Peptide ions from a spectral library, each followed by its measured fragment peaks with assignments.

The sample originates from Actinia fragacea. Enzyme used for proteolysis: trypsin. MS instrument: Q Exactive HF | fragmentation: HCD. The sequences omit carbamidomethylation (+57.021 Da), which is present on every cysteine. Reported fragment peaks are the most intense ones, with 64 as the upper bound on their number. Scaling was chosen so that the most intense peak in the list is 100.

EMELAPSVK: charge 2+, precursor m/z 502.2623
<pre>
101.072  16
102.056  21 [a1]
104.053  50 [imm(M)]
110.072  5
120.081  6
127.087  9
129.103  13 [y1-H2O]
130.087  5 [y1-NH3]
133.043  5
136.076  10
145.097  100
147.113  11 [y1]
159.092  3
167.082  40
172.072  5
173.092  53
175.090  6
175.119  17
185.093  25
187.108  7
197.129  5
201.124  5
210.214  5
213.160  5
215.085  11
215.139  4
216.099  3
233.096  21 [a2]
243.080  16 [b2-H2O]
243.134  4
246.091  4
246.182  9 [y2]
260.197  3
261.091  8 [b2]
266.150  7 [int(PSV-H2O)]
284.161  5 [int(PSV)]
305.161  6
316.108  5
322.188  8
333.214  8 [y3]
337.187  3
367.162  3
372.123  13 [b3-H2O]
385.173  5
412.255  5 [y4-H2O]
430.266  55 [y4]
468.224  4
485.207  4 [b4-H2O]
485.250  15
516.286  6
586.299  42
614.387  17 [y6]
682.331  6
683.315  12
684.308  4
700.341  42
701.328  36
725.420  9 [y7-H2O]
743.429  20 [y7]
814.356  10
831.382  52
832.374  38
890.442  4
902.419  9
</pre>
Assignment confidence: 99%

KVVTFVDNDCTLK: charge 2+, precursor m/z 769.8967
<pre>
101.108  10 [a1]
110.072  5
120.081  5 [imm(F)]
129.103  100 [y1-H2O]
130.087  7 [y1-NH3]
133.043  3 [imm(C(cam))]
136.076  4
147.113  13 [y1]
167.118  2
173.129  4 [int(VT-CO)]
175.119  4
183.150  32
185.129  5
200.176  6 [a2]
201.124  4 [int(VT)]
210.161  6 [b2-H2O]
211.144  6 [b2-NH3]
221.129  2 [int(TF-CO)]
228.135  2
228.171  11 [b2]
249.124  2 [int(TF)]
260.198  5 [y2]
272.172  4
299.244  7 [a3]
309.229  11 [b3-H2O]
327.239  18 [b3]
330.182  3 [int(VTF-H2O)]
348.192  3 [int(VTF)]
361.244  5 [y3]
410.277  6 [b4-H2O]
411.188  2
412.255  3
428.287  6 [b4]
447.260  3 [int(VVTF)]
472.223  3
521.276  15 [y4]
529.276  2
539.330  3
547.359  5 [a5]
556.258  3 [y9++]
557.344  4 [b5-H2O]
564.294  2
575.357  5 [b5]
636.300  6 [y5]
674.422  5 [b6]
733.320  2 [y6-NH3]
750.343  20 [y6]
750.425  6
751.418  4
760.885  3 [precursor-H2O++]
761.388  5 [precursor-NH3++]
789.449  5 [b7]
865.372  26 [y7]
964.440  30 [y8]
1018.519  3 [b9]
1056.541  7
1111.508  31 [y9]
1194.540  2 [y10-H2O]
1195.535  3 [y10-NH3]
1212.557  51 [y10]
1279.596  4 [b11]
1293.608  4 [y11-H2O]
1311.625  49 [y11]
1410.692  14 [y12]
</pre>
Assignment confidence: 99%

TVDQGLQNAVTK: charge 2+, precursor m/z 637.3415
<pre>
101.072  10 [imm(Q)]
102.056  4
110.072  25
120.081  5
129.103  29 [y1-H2O]
130.087  7 [y1-NH3]
133.044  9
133.061  7
136.062  28
136.076  10
147.113  17 [y1]
173.129  100 [a2]
175.119  10
186.124  4
201.124  35 [b2]
204.135  4
209.990  10
216.099  12 [int(DQ-CO)]
230.151  4 [y2-H2O]
244.093  13 [int(DQ)]
248.161  13 [y2]
258.145  4
284.070  4
289.022  4
301.114  5 [int(DQG)]
301.131  4
303.178  21
304.042  6
315.154  4
316.151  8 [b3]
327.130  4
333.177  5
347.229  7 [y3]
418.266  5 [y4]
458.118  4
476.127  4
516.139  6
517.259  4
519.766  6
528.213  6
532.309  11 [y5]
542.208  6
546.300  5
580.283  8
606.239  5
627.843  6
629.301  12
643.342  5 [y6-NH3]
660.370  14 [y6]
661.803  5
716.391  4
746.395  4
757.358  8
759.398  5
773.452  7 [y7]
828.394  8
830.474  33 [y8]
832.413  13
941.505  8 [y9-NH3]
946.352  7
958.531  6 [y9]
1056.533  6 [y10-NH3]
1059.541  4
1073.559  40 [y10]
</pre>
Assignment confidence: 99%

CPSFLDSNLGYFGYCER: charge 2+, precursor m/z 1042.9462
<pre>
120.081  17 [imm(F)]
126.055  48
129.102  21
133.043  17 [a1]
136.076  23 [imm(Y)]
138.055  46
144.066  9
167.082  10 [int(PS-H2O)]
168.066  34
175.119  16 [y1]
185.092  12 [int(PS)]
186.076  25
204.087  85
210.874  24
217.118  13
228.134  10 [int(NL)]
230.096  11 [a2]
235.107  7 [int(SF)]
244.165  8
249.160  11
258.091  20 [b2]
303.784  7
327.112  26 [b3-H2O]
332.160  9 [int(PSF)]
334.142  12
345.123  48 [b3]
366.139  8
381.213  17
446.186  11 [y3-H2O]
447.168  20 [y3-NH3]
456.171  8
464.192  25 [y3]
474.181  32 [b4-H2O]
475.166  8
492.189  29 [b4]
507.493  8
560.271  8 [int(PSFLD)]
577.278  14 [a5]
582.358  11
605.273  15 [b5]
627.253  10 [y4]
684.275  30 [y5]
720.303  11 [b6]
769.409  7
820.386  7
831.345  47 [y6]
832.333  8
944.456  7
962.924  8 [y16++]
994.404  22 [y7]
1017.436  9 [b9-NH3]
1033.932  13 [precursor-H2O++]
1034.439  28 [precursor-NH3++]
1051.430  90 [y8]
1074.461  8 [b10-NH3]
1097.543  8
1164.512  34 [y9]
1278.556  27 [y10]
1365.588  51 [y11]
1480.612  100 [y12]
1577.000  7
1593.692  49 [y13]
1740.756  25 [y14]
1827.791  18 [y15]
</pre>
Assignment confidence: 99%

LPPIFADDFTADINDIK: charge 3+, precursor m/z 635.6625
<pre>
103.055  3
120.081  100 [imm(F)]
126.055  3
129.102  6 [y1-H2O]
130.086  4 [y1-NH3]
145.097  10 [int(TA-CO)]
147.113  14 [y1]
173.092  8 [int(TA)]
183.150  40 [a2]
187.072  4 [int(AD)]
200.140  2 [int(IN-CO)]
201.124  6 [int(DI-CO)]
211.144  31 [b2]
219.113  2 [int(FA)]
221.128  3 [int(FT-CO)]
228.134  3 [int(IN)]
229.119  6 [int(DI)]
230.077  6 [int(ND)]
231.061  2 [int(DD)]
231.113  3 [int(FT-H2O)]
235.108  3
249.124  2 [int(FT)]
260.197  22 [y2]
280.202  3 [a3]
288.119  6 [int(TAD)]
300.155  2 [int(ADI)]
302.098  3 [int(ADD)]
308.197  18 [b3]
343.162  13 [int(DIN)]
358.213  5 [int(PIF)]
375.224  8 [y3]
393.286  4 [a4]
421.281  10 [b4]
429.250  3 [int(PIFA)]
449.167  5 [int(FADD)]
455.265  8 [int(PPIF)]
458.188  15 [int(DIND)]
472.239  3 [y4-NH3]
489.267  18 [y4]
502.739  4
515.254  3
526.302  7 [int(PPIFA)]
529.225  10
540.353  2 [a5]
544.278  4 [int(PIFAD)]
568.349  11 [b5]
586.768  2
602.351  23 [y5]
630.273  5
639.386  7 [b6]
641.332  9 [int(PPIFAD)]
642.326  3
659.304  6 [int(PIFADD)]
717.377  41 [y6]
754.414  4 [b7]
756.355  17
788.414  43 [y7]
869.440  27 [b8]
889.465  24 [y8]
903.423  4
986.462  3
988.515  3 [a9]
1016.507  9 [b9]
1099.545  3 [b10-H2O]
</pre>
Assignment confidence: 99%

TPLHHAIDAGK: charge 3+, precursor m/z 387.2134
<pre>
104.053  7
106.033  5
110.072  100 [imm(H)]
129.103  63 [y1-H2O]
130.087  35 [y1-NH3]
136.076  7
138.066  7
147.113  39 [y1]
153.103  9
157.134  9
166.061  12
171.113  27 [a2]
175.120  6
183.150  24 [int(PL-CO)]
185.093  10
186.124  11 [y2-H2O]
187.072  6 [int(DA)]
199.108  13 [b2]
204.135  36 [y2]
209.104  13 [int(HA)]
210.087  14
211.144  8 [int(PL)]
223.156  7 [int(LH-CO)]
234.124  10
243.135  15
251.151  36 [int(LH)]
258.099  7
264.656  8
275.126  17 [int(HH)]
275.172  75 [y3]
278.654  18
294.181  7 [b3-H2O]
300.156  6 [int(AID)]
321.199  7
322.187  6 [int(HAI)]
348.204  22 [int(PLH)]
353.530  60 [y10+++]
356.193  24 [y7++]
359.203  10
390.199  39 [y4]
392.709  21
424.722  62 [y8++]
428.226  6
431.241  8 [b4-H2O]
434.228  6 [b8-H2O++]
437.215  19 [int(HAID)]
443.232  6 [b8++]
456.739  6
457.267  6
463.746  6
481.265  33 [y9++]
485.262  9 [int(PLHH)]
503.283  29 [y5]
508.252  6
529.791  19 [y10++]
556.299  14 [int(PLHHA)]
568.297  7 [b5-H2O]
574.273  9
574.319  46 [y6]
657.348  5 [b6]
687.356  7
711.378  56 [y7]
784.408  10
848.438  10 [y8]
</pre>
Assignment confidence: 99%